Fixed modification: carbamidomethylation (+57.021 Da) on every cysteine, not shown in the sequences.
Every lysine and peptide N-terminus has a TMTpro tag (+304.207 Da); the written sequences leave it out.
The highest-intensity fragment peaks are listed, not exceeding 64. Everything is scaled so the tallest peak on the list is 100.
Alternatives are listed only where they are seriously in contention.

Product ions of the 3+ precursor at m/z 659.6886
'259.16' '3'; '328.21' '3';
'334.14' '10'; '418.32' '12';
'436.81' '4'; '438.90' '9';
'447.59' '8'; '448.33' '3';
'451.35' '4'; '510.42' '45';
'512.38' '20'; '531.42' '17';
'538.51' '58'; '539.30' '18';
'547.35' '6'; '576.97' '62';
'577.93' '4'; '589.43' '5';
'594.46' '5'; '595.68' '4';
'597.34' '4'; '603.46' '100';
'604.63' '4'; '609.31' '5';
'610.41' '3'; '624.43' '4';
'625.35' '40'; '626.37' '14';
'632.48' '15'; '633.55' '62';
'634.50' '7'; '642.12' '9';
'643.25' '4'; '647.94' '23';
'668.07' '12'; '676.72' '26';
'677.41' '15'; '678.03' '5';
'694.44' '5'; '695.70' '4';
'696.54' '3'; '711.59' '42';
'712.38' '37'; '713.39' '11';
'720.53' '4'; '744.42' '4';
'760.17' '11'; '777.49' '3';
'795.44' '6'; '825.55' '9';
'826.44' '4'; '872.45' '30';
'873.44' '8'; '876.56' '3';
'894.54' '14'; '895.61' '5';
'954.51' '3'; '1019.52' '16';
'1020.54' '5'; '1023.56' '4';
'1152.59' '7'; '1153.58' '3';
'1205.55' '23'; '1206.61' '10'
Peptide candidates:
1. LFETVEELSSPLTAH (0.99)
PTMs: only the fixed ones
Formula: C83[13C]7H142N18[15N]2O29
Monoisotopic mass: 1976.0427 Da
Precursor mass error: +0.6 ppm
Matched intensity: 48%
Bond coverage: 10 of 14
Protein: Retinoid isomerohydrolase (RPE65, Q16518)
Position in protein: 15-29
Measured neutral mass: 1976.044 Da
Termini: one end was not made by the enzyme
Residues the ladder does not order: F2-E3, P11-L12, T13-H15
Identified fragments:
* 328.21 = y3
* 418.32 = b1
* 512.38 = b6(2+)
* 538.51 = y5
* 547.35 = b2-H2O
* 576.97 = b7(2+)
* 624.43 = b8-H2O(2+)
* 625.35 = y6
* 626.37 = y6 M+1
* 633.55 = b8(2+)
* 642.12 = y12(2+)
* 668.07 = b9-H2O(2+)
* 676.72 = b9(2+)
* 694.44 = b3
* 711.59 = b10-H2O(2+)
* 720.53 = b10(2+)
* 760.17 = b11-H2O(2+)
* 777.49 = b4-H2O
* 795.44 = b4
* 825.55 = y8 or b12(2+)
* 876.56 = b5-H2O
* 894.54 = b5
* 895.61 = b5 M+1
* 954.51 = y9
* 1023.56 = b6
* 1152.59 = b7
* 1153.58 = b7 M+1

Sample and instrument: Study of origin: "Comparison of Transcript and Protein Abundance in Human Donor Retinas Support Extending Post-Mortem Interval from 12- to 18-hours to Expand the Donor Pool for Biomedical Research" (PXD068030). This one is from Homo sapiens. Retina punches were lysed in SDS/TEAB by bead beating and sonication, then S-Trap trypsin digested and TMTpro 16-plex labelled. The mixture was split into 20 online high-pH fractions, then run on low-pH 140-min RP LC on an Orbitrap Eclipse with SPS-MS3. Experimental condition: material: retina (macular punch inferior to fovea); mixed in multiplex: post-mortem interval 12 h and 18 h, 7 donors; fraction: high pH fraction 27% acetonitrile. The proteins underwent trypsin digestion. Spectra were acquired by CID fragmentation; the instrument was Orbitrap Eclipse. Low-resolution MS/MS; allow 0.5 m/z on fragment masses.